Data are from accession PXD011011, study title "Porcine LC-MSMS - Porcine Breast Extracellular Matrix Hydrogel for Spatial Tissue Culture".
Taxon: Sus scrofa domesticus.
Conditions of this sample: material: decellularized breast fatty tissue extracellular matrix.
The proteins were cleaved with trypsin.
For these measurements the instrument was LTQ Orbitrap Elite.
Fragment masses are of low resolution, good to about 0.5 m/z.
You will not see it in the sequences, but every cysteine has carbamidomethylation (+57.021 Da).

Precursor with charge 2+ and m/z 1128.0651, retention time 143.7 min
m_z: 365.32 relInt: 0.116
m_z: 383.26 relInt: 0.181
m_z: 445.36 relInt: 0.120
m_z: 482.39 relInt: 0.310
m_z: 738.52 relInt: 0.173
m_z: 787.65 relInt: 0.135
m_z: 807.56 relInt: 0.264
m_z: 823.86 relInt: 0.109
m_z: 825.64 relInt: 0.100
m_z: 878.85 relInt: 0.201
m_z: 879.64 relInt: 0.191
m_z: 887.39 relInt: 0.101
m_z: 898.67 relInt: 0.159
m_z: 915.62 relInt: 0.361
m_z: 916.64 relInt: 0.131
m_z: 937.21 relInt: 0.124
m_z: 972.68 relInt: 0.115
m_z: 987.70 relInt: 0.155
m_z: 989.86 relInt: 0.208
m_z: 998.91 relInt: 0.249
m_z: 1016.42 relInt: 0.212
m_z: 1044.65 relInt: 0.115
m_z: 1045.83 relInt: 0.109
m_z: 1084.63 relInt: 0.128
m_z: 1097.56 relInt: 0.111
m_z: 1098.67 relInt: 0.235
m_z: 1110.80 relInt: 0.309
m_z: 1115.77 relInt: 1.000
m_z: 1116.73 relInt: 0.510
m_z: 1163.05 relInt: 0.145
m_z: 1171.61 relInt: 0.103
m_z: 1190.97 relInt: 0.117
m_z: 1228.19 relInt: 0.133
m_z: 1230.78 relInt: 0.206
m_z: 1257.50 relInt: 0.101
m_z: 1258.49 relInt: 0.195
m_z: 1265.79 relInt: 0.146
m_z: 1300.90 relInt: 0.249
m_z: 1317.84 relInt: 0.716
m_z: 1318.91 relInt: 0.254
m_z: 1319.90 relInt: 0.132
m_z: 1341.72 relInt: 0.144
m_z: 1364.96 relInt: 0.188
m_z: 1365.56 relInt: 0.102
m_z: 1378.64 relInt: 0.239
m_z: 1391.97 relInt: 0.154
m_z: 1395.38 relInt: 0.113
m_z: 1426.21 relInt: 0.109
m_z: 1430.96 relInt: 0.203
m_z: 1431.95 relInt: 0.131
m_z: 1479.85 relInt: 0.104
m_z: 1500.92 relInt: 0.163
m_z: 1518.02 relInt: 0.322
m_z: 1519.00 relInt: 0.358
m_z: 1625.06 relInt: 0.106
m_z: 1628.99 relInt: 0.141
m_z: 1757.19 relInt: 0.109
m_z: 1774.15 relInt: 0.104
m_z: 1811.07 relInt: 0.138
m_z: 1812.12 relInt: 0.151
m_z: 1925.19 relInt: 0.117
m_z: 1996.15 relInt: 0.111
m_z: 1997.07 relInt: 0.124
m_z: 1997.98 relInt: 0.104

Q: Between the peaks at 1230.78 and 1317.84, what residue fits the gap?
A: Delta = 87.06; match: serine (S) (residue mass 87.03).

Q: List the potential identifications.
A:
#1 (pyro)-QISAVQQSISDAEQRGENALK, probability 99%

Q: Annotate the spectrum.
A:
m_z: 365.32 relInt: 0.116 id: b4-H2O+
m_z: 383.26 relInt: 0.181 id: b4+
m_z: 445.36 relInt: 0.120 id: y4+
m_z: 482.39 relInt: 0.310 id: b5+
m_z: 738.52 relInt: 0.173 id: b7+
m_z: 787.65 relInt: 0.135 id: y7+
m_z: 807.56 relInt: 0.264 id: b8-H2O+
m_z: 823.86 relInt: 0.109 id: y15++
m_z: 825.64 relInt: 0.100 id: b8+
m_z: 878.85 relInt: 0.201 id: unknown
m_z: 879.64 relInt: 0.191 id: unknown
m_z: 887.39 relInt: 0.101 id: unknown
m_z: 898.67 relInt: 0.159 id: y8-NH3+
m_z: 915.62 relInt: 0.361 id: y8+
m_z: 916.64 relInt: 0.131 id: y8+ isotope
m_z: 937.21 relInt: 0.124 id: y17++
m_z: 972.68 relInt: 0.115 id: y18++
m_z: 987.70 relInt: 0.155 id: unknown
m_z: 989.86 relInt: 0.208 id: unknown
m_z: 998.91 relInt: 0.249 id: unknown
m_z: 1016.42 relInt: 0.212 id: y19++
m_z: 1044.65 relInt: 0.115 id: y9+
m_z: 1045.83 relInt: 0.109 id: unknown
m_z: 1084.63 relInt: 0.128 id: unknown
m_z: 1097.56 relInt: 0.111 id: unknown
m_z: 1098.67 relInt: 0.235 id: y10-NH3+
m_z: 1110.80 relInt: 0.309 id: unknown
m_z: 1115.77 relInt: 1.000 id: y10+
m_z: 1116.73 relInt: 0.510 id: y10+ isotope
m_z: 1163.05 relInt: 0.145 id: unknown
m_z: 1171.61 relInt: 0.103 id: unknown
m_z: 1190.97 relInt: 0.117 id: unknown
m_z: 1228.19 relInt: 0.133 id: unknown
m_z: 1230.78 relInt: 0.206 id: y11+
m_z: 1257.50 relInt: 0.101 id: unknown
m_z: 1258.49 relInt: 0.195 id: unknown
m_z: 1265.79 relInt: 0.146 id: unknown
m_z: 1300.90 relInt: 0.249 id: unknown
m_z: 1317.84 relInt: 0.716 id: y12+
m_z: 1318.91 relInt: 0.254 id: y12+ isotope
m_z: 1319.90 relInt: 0.132 id: unknown
m_z: 1341.72 relInt: 0.144 id: unknown
m_z: 1364.96 relInt: 0.188 id: unknown
m_z: 1365.56 relInt: 0.102 id: unknown
m_z: 1378.64 relInt: 0.239 id: unknown
m_z: 1391.97 relInt: 0.154 id: unknown
m_z: 1395.38 relInt: 0.113 id: unknown
m_z: 1426.21 relInt: 0.109 id: unknown
m_z: 1430.96 relInt: 0.203 id: y13+
m_z: 1431.95 relInt: 0.131 id: y13+ isotope
m_z: 1479.85 relInt: 0.104 id: unknown
m_z: 1500.92 relInt: 0.163 id: y14-NH3+
m_z: 1518.02 relInt: 0.322 id: y14+
m_z: 1519.00 relInt: 0.358 id: y14+ isotope
m_z: 1625.06 relInt: 0.106 id: b15+
m_z: 1628.99 relInt: 0.141 id: y15-NH3+
m_z: 1757.19 relInt: 0.109 id: unknown
m_z: 1774.15 relInt: 0.104 id: y16+
m_z: 1811.07 relInt: 0.138 id: b17+
m_z: 1812.12 relInt: 0.151 id: b17+ isotope
m_z: 1925.19 relInt: 0.117 id: b18+
m_z: 1996.15 relInt: 0.111 id: b19+
m_z: 1997.07 relInt: 0.124 id: b19+ isotope
m_z: 1997.98 relInt: 0.104 id: unknown

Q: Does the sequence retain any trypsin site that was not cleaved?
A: 1, namely after R15.

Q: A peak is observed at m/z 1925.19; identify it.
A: For m/z 1925.19, the assignment is b18+: the first 18 residues (QISAVQQSISDAEQRGEN), charge 1+.

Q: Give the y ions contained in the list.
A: y4, y7, y8, y9, y10, y11, y12, y13, y14, y15, y16, y17, y18 and y19.